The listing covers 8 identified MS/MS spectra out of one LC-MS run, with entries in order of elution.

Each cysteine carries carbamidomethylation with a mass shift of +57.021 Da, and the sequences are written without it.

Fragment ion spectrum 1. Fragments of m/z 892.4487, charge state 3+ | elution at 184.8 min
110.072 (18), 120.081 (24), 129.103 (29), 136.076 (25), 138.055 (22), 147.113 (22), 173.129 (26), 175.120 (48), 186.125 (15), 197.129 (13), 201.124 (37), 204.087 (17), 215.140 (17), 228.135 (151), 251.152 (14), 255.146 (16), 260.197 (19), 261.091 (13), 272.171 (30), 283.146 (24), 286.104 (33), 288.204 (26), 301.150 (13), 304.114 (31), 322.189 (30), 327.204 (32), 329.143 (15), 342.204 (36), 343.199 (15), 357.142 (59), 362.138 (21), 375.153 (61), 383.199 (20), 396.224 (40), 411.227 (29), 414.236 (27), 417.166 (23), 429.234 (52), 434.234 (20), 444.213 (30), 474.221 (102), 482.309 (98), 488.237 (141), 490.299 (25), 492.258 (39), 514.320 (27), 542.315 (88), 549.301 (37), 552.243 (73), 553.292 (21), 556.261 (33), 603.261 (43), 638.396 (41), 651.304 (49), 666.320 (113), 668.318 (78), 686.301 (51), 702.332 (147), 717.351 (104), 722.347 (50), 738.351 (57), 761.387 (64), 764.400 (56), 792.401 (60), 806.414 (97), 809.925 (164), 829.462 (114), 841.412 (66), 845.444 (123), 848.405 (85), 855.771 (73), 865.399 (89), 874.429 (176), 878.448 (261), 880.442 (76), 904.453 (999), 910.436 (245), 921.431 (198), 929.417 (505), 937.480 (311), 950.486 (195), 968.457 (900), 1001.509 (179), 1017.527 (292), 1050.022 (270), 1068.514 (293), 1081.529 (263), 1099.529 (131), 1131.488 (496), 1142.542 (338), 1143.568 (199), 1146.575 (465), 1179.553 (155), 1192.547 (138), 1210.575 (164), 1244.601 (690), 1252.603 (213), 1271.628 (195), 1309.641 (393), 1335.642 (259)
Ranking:
  LNVSVDDIHALVM[+15.9949]GGHGDTM[+15.9949]VPLPR [probable, 90%]
Molecular formula: C114H187N33O37S2
Theoretical neutral mass: 2674.3207 Da
Error: +1.3 ppm
Cleavages seen: 9 of 24
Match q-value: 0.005
Labelled peaks: H immonium at 110.07 | y1+ at 175.12 | b2+ at 228.14 | y2-NH3+ at 255.15 | y2+ at 272.17 | b3+ at 327.20 | b4-H2O+ at 396.22 | b4+ at 414.24 | y4+ at 482.31 | y9-H2O++ at 492.26 | y7+ at 829.46 | y9+ at 1001.51 | y12+ at 1252.60 | y13-CH4SO+ at 1335.64
Another precursor seems to contribute: SLLDIISDPDAGTPEDK, charge 2, m/z 893.44; its peaks: y1+ at 147.11 | b2+ at 201.12 | b4+ at 429.23 | y4+ at 488.24 | y9+ at 929.42 | y11+ at 1131.49

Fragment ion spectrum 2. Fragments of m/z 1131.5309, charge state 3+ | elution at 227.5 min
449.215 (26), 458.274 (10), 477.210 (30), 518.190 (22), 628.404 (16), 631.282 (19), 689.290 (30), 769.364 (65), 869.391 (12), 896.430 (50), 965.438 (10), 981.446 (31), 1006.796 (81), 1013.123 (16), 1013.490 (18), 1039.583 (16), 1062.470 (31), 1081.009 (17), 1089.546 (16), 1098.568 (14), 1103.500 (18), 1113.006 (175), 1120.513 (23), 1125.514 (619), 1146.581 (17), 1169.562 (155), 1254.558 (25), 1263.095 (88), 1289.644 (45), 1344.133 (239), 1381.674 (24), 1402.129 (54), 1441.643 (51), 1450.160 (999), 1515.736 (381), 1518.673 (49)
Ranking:
  QVEHPDYWLTMSNPWEIERPDCTYAVR [probable, 90%]
Molecular formula: C151H218N40O46S2
Theoretical neutral mass: 3391.5390 Da
Error: +9.4 ppm
Cleavages seen: 10 of 26
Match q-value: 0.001
From protein: Alpha-1,4 glucan phosphorylase (BN1205_094750, A0A125YFU7)
Residues: 218-244
Labelled peaks: b4-NH3+ at 477.21 | b6-NH3+ at 689.29 | y6+ at 769.36 | b7+ at 869.39 | y14++ at 896.43 | y8+ at 981.45 | y17++ at 1062.47 | y18++ at 1113.01 | y9-NH3+ at 1120.51 | prec-H2O+++ at 1125.51 | y19++ at 1169.56 | y21++ at 1344.13 | y23-NH3++ at 1441.64 | y23++ at 1450.16 | y24++ at 1518.67

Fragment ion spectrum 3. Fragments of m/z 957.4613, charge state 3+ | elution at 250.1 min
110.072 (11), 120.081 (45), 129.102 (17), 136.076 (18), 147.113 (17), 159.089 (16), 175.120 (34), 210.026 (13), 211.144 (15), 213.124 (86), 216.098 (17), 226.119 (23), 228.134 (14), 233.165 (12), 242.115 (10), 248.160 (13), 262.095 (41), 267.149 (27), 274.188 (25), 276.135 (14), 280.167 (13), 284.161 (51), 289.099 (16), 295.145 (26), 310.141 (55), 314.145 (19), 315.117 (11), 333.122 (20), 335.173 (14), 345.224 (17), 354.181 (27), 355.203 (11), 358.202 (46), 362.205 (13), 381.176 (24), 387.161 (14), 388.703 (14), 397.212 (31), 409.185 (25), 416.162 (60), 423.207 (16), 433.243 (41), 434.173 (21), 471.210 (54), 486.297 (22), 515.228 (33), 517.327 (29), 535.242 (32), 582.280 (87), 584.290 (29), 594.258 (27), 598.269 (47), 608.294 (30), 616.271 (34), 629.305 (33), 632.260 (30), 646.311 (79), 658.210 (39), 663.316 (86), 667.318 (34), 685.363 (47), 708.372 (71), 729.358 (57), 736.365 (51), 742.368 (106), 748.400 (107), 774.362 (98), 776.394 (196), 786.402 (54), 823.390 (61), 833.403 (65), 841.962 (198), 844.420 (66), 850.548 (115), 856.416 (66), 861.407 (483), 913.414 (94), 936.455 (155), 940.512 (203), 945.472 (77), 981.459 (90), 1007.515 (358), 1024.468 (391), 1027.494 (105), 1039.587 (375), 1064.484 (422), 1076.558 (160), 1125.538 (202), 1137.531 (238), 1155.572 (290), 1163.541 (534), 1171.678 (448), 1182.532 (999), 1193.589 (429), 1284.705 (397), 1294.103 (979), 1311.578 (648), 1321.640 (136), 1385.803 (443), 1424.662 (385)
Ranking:
  [+42.0106]-AVAPPDPQQLCQVLEGTYSQNEEVR [confident, 99%]
Molecular formula: C122H192N34O44S
Theoretical neutral mass: 2869.3552 Da
Error: +2.4 ppm
Cleavages seen: 12 of 24
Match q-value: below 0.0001
From protein: Importin-beta N-terminal domain-containing protein (BN1205_063990, V4ZJA7)
Residues: 2-26
Labelled peaks: Y immonium at 136.08 | y1+ at 175.12 | b2+ at 213.12 | y2+ at 274.19 | b3+ at 284.16 | int(PPD) at 310.14 | int(APPD) at 381.18 | y5+ at 646.31 | y6+ at 774.36 | y7+ at 861.41 | y8+ at 1024.47 | y9+ at 1125.54 | y10+ at 1182.53 | y22++ at 1294.10 | y11+ at 1311.58 | y12+ at 1424.66

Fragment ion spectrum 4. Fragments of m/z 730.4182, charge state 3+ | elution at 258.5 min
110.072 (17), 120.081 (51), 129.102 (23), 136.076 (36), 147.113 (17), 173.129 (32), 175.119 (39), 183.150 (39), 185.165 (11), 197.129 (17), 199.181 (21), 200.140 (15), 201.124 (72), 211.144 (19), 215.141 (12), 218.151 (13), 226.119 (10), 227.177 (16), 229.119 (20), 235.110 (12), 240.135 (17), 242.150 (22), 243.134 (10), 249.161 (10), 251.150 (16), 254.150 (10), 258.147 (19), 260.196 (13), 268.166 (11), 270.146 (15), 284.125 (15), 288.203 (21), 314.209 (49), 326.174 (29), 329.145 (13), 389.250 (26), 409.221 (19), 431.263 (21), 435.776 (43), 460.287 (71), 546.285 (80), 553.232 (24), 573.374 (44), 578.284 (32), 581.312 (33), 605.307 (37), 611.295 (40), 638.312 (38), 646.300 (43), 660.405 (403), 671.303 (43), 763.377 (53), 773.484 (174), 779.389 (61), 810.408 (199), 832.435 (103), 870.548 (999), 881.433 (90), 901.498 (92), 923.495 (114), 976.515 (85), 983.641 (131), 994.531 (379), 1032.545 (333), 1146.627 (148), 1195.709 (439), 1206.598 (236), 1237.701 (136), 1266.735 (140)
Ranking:
  LSSNLASHLAPDLPLSLATLR [confident, 99%]
Molecular formula: C97H165N27O30
Theoretical neutral mass: 2188.2216 Da
Error: +5.1 ppm
Cleavages seen: 14 of 20
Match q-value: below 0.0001
From protein: UDP-N-acetylglucosamine diphosphorylase (BN1205_081490, B9QEV9)
Residues: 21-41
Labelled peaks: H immonium at 110.07 | a2+ at 173.13 | y1+ at 175.12 | int(LP-CO) at 183.15 | int(TL-H2O) at 197.13 | b2+ at 201.12 | int(LP) at 211.14 | int(TL) at 215.14 | int(DL) at 229.12 | int(HL) at 251.15 | b3-H2O+ at 270.15 | int(APD) at 284.13 | y2+ at 288.20 | int(LSL) at 314.21 | int(PDL) at 326.17 | y3+ at 389.25 | int(LASH) at 409.22 | y8++ at 435.78 | y4+ at 460.29 | b11++ at 546.29 | y5+ at 573.37 | y6+ at 660.41 | y7+ at 773.48 | b8+ at 810.41 | y8+ at 870.55 | b9+ at 923.50 | b10-H2O+ at 976.52 | y9+ at 983.64 | b10+ at 994.53 | y11+ at 1195.71 | b12+ at 1206.60 | y12+ at 1266.74

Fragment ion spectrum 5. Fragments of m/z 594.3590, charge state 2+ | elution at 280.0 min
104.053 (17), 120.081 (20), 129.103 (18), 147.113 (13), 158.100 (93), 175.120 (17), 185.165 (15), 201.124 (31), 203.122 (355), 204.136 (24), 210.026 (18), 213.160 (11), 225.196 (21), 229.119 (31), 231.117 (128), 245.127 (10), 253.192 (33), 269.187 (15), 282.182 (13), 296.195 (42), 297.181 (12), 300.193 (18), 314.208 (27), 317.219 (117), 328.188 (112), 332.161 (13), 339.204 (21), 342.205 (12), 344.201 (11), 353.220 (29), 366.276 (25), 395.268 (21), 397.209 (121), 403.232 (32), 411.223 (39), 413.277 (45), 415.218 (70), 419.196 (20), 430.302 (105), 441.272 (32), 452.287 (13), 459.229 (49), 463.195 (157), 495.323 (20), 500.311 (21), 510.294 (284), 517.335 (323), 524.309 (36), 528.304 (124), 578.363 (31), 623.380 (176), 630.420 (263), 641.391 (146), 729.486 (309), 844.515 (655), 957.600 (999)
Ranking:
  MVLDVISLLGK [confident, 99%]
Molecular formula: C54H98N12O15S
Theoretical neutral mass: 1186.6995 Da
Error: +3.3 ppm
Cleavages seen: 9 of 10
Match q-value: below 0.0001
From protein: Serine/threonine-protein phosphatase T (BN1205_096300, B6K8R8)
Residues: 263-273
Labelled peaks: M immonium at 104.05 | y1-H2O+ at 129.10 | y1+ at 147.11 | int(VL-CO) at 185.17 | int(IS) at 201.12 | a2+ at 203.12 | y2+ at 204.14 | int(VL) at 213.16 | int(LD) at 229.12 | b2+ at 231.12 | int(ISL-H2O) at 296.20 | y3-NH3+ at 300.19 | int(ISL) at 314.21 | y3+ at 317.22 | int(VLD) at 328.19 | b3+ at 344.20 | y4-NH3+ at 413.28 | int(DVIS) at 415.22 | y4+ at 430.30 | int(LDVI) at 441.27 | b4+ at 459.23 | y5-NH3+ at 500.31 | y5+ at 517.34 | y6+ at 630.42 | y7+ at 729.49 | y8+ at 844.52 | y9+ at 957.60

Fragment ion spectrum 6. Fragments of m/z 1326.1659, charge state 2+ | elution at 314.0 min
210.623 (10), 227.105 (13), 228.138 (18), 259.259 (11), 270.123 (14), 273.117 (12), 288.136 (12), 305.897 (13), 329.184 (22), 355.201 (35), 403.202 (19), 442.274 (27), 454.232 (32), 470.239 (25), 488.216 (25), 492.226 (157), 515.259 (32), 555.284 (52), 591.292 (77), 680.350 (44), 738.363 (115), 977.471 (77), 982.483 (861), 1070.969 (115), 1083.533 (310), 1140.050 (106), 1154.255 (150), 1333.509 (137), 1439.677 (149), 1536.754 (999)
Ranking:
  WTLNLATSDLPLQDTPFFVGCQK [probable, 90%]
Molecular formula: C121H183N29O36S
Theoretical neutral mass: 2650.3101 Da
Error: +2.7 ppm
Cleavages seen: 8 of 22
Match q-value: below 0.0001
Labelled peaks: b2-H2O+ at 270.12 | b2+ at 288.14 | int(TLN) at 329.18 | int(PLQD) at 454.23 | y4+ at 492.23 | b4+ at 515.26 | y5+ at 591.29 | y6+ at 738.36 | y8+ at 982.48 | y9+ at 1083.53 | y13+ at 1536.75

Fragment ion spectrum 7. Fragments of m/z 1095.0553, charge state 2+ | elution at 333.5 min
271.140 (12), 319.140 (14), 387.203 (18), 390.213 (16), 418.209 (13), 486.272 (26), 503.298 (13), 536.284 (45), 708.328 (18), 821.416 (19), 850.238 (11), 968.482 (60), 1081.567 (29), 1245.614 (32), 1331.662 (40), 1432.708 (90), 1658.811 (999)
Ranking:
  VGNFLPETSYLFLGDFVDR [confident, 99%]
Molecular formula: C103H149N23O30
Theoretical neutral mass: 2188.0841 Da
Error: +5.5 ppm
Cleavages seen: 10 of 18
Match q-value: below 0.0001
From protein: Serine/threonine-protein phosphatase (BN1205_033550, B9PSA4)
Residues: 99-117
Labelled peaks: b3+ at 271.14 | int(GNF) at 319.14 | a4+ at 390.21 | b4+ at 418.21 | y4+ at 536.28 | y6+ at 708.33 | y7+ at 821.42 | y8+ at 968.48 | y9+ at 1081.57 | y11+ at 1331.66 | y12+ at 1432.71 | y14+ at 1658.81

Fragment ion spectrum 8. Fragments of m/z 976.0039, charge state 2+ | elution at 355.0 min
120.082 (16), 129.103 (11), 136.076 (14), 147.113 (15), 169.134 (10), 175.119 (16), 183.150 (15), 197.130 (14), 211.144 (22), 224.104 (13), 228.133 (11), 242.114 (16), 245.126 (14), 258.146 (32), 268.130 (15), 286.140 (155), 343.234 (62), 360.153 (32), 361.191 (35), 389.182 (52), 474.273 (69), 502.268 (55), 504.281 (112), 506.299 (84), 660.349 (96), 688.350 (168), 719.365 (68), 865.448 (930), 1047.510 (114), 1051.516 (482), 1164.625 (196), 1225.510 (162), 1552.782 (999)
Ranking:
  DGIIPSGFLWPFDYPVK [confident, 99%]
Molecular formula: C97H135N19O24
Theoretical neutral mass: 1949.9927 Da
Error: +0.3 ppm
Cleavages seen: 6 of 16
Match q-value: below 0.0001
From protein: Uncharacterized protein (BN1205_007050, B6KTZ2)
Residues: 801-817
Labelled peaks: F immonium at 120.08 | y1-H2O+ at 129.10 | Y immonium at 136.08 | y1+ at 147.11 | int(PV-CO) at 169.13 | int(IP-CO) at 183.15 | int(PV) at 197.13 | int(IP) at 211.14 | int(PSG-H2O) at 224.10 | int(PSG) at 242.11 | a3+ at 258.15 | b3-H2O+ at 268.13 | b3+ at 286.14 | y3+ at 343.23 | int(PFD) at 360.15 | int(PSGF) at 389.18 | int(PSGFL) at 502.27 | y4+ at 506.30 | int(PSGFLW) at 688.35 | y12-H2O++ at 719.37 | y7+ at 865.45 | y13+ at 1552.78

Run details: The study covers Homo sapiens and Toxoplasma gondii RH. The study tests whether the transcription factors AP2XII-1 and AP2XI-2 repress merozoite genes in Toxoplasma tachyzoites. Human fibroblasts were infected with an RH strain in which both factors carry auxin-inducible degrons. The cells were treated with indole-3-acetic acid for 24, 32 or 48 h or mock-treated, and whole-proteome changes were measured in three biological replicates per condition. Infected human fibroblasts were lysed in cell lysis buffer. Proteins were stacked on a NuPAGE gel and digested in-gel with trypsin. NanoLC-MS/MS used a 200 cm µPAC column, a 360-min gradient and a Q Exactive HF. Sample details: strain: RH AP2XII-1 mAID / AP2XI-2 mAID; material: infected human foreskin fibroblast cells; genotype: AP2XII-1 and AP2XI-2 conditional double knockdown (auxin-inducible degron); treatment: indole-3-acetic acid (AP2 depletion); time: 48 h; medium: DMEM with 10% fetal bovine serum. The proteins were cleaved with trypsin. The instrument was Q Exactive HF.